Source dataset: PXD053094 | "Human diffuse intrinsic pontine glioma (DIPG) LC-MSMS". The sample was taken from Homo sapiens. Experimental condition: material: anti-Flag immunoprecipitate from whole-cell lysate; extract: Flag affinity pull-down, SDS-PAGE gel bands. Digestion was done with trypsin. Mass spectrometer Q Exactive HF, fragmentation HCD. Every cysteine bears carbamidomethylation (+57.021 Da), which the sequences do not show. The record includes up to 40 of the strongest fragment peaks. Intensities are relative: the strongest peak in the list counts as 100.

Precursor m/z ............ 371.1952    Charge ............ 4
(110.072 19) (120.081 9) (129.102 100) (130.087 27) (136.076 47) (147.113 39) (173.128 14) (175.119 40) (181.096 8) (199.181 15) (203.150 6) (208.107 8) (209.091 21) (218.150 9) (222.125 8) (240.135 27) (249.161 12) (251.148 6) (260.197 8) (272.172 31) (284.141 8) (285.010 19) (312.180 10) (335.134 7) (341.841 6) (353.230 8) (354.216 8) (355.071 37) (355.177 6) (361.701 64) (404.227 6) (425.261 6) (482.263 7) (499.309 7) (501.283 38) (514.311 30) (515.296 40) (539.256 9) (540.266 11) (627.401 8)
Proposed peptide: YIKHEQEELHR (0.90)
Theoretical neutral mass: 1480.7423 Da | Bond coverage: 4 of 10 | Source protein: Endoribonuclease Dicer (DICER1, Q9UPY3) | Residues: 332-342 | Organism: Homo sapiens | Neutral mass: 1480.752 Da | Residues the ladder does not order: Y1-K3, H4-E8
Assigned peaks:
136.076: immonium Y
175.119: y1
110.072: immonium H
249.161: a2
312.180: y2
539.256: y8++
425.261: y3